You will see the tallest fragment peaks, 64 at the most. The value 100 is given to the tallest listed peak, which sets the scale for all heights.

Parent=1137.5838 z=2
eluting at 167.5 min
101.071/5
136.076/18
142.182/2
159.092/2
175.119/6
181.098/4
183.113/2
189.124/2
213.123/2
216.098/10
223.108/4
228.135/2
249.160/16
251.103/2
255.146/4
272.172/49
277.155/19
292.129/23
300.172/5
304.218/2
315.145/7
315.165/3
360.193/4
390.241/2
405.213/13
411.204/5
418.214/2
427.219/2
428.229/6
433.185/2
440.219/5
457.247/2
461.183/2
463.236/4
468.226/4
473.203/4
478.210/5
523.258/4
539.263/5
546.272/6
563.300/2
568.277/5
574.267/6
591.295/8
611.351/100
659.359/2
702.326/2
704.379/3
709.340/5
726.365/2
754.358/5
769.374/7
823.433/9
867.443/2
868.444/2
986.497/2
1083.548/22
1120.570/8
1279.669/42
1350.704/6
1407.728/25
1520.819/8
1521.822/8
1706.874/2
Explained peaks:
| m/z | ion |
|---|---|
| 175.119 | y1 |
| 272.172 | y2 |
| 611.351 | y5 |
| 823.433 | y7 |
| 986.497 | y8 |
| 1083.548 | y9 |
| 1279.669 | y11 |
| 1350.704 | y12 |
| 1407.728 | y13 |
| 1520.819 | y14 |
| 277.155 | b2 |
| 440.219 | b3 |
| 568.277 | b4 |
| 754.358 | b5 |
| 867.443 | b6 |
| 255.146 | y2-NH3 |
| 249.160 | a2 |
| 726.365 | a5 |
| 292.129 | YQ internal |
| 300.172 | WL internal |
| 315.145 | QW internal |
| 360.193 | VPY internal |
| 405.213 | LYQ internal |
| 428.229 | QWL internal |
| 457.247 | PVPY internal |
| 473.203 | PYPD internal |
| 478.210 | YQW internal |
| 591.295 | LYQW internal |
| 101.071 | imm(Q) |
| 136.076 | imm(Y) |
| 159.092 | imm(W) |
| 1521.822 | y14 13C |
Proposed peptide: YLYQWLGAPVPYPDPLEPR
Match probability: 0.99
Modifications: none
Elemental formula: C111H156N24O28
Error: +0.4 ppm
Observed mass: 2273.153 Da
Residues whose order the peaks leave open: Y1-L2, P9-V10, P13-D14, P15-E17

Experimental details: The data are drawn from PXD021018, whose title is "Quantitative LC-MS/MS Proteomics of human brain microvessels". The sample under study is from Homo sapiens. Sample conditions: material: brain microvessels; extract: tryptic peptides (FASP). Proteolysis: trypsin. How were the spectra acquired? On Q Exactive HF, using HCD.